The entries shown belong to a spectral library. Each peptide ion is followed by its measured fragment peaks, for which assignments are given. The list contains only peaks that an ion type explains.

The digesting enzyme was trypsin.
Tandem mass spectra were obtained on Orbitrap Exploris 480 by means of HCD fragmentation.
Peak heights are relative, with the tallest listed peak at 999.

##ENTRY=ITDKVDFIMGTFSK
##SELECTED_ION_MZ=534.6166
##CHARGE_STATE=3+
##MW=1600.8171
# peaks
{"mz": 670.33, "i": 999} [y(6)+]
{"mz": 104.05, "i": 725} [imm(M)]
{"mz": 129.10, "i": 693} [y(1)-H2O+]
{"mz": 539.29, "i": 664} [y(5)+]
{"mz": 819.43, "i": 601} [b(7)+]
{"mz": 120.08, "i": 312} [imm(F)]
{"mz": 147.11, "i": 260} [y(1)+]
{"mz": 234.15, "i": 222} [y(2)+]
{"mz": 290.12, "i": 187} [internal MGT]
{"mz": 381.22, "i": 180} [y(3)+]
{"mz": 1045.50, "i": 172} [y(9)+]
{"mz": 783.42, "i": 158} [y(7)+]
{"mz": 932.51, "i": 153} [b(8)+]
{"mz": 130.09, "i": 135} [y(1)-NH3+]
{"mz": 1144.58, "i": 134} [y(10)+]
{"mz": 215.14, "i": 130} [b(2)+]
Probability correct: 0.99

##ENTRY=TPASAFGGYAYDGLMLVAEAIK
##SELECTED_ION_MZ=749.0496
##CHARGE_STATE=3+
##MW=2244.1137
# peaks
{"mz": 136.08, "i": 999} [imm(Y)]
{"mz": 630.39, "i": 588} [y(6)+]
{"mz": 874.52, "i": 558} [y(8)+]
{"mz": 743.48, "i": 471} [y(7)+]
{"mz": 923.44, "i": 460} [b(10)+]
{"mz": 852.39, "i": 316} [b(9)+]
{"mz": 1258.56, "i": 316} [b(13)+]
{"mz": 104.05, "i": 254} [imm(M)]
{"mz": 531.32, "i": 242} [y(5)+]
{"mz": 147.11, "i": 223} [y(1)+]
{"mz": 129.10, "i": 223} [y(1)-H2O+]
{"mz": 689.33, "i": 184} [b(8)+]
{"mz": 460.28, "i": 179} [y(4)+]
{"mz": 1159.65, "i": 178} [y(11)+]
{"mz": 834.38, "i": 153} [b(9)-H2O+]
{"mz": 1044.62, "i": 151} [y(10)+]
{"mz": 336.12, "i": 147} [internal YDG]
{"mz": 279.10, "i": 134} [internal YD]
{"mz": 905.42, "i": 133} [b(10)-H2O+]
{"mz": 245.13, "i": 119} [internal LM]
{"mz": 1322.72, "i": 115} [y(12)+]
{"mz": 1240.55, "i": 105} [b(13)-H2O+]
{"mz": 272.13, "i": 92} [internal AEA]
{"mz": 824.40, "i": 90} [a(9)+]
{"mz": 428.22, "i": 80} [b(5)+]
{"mz": 130.09, "i": 69} [y(1)-NH3+]
Probability correct: 0.98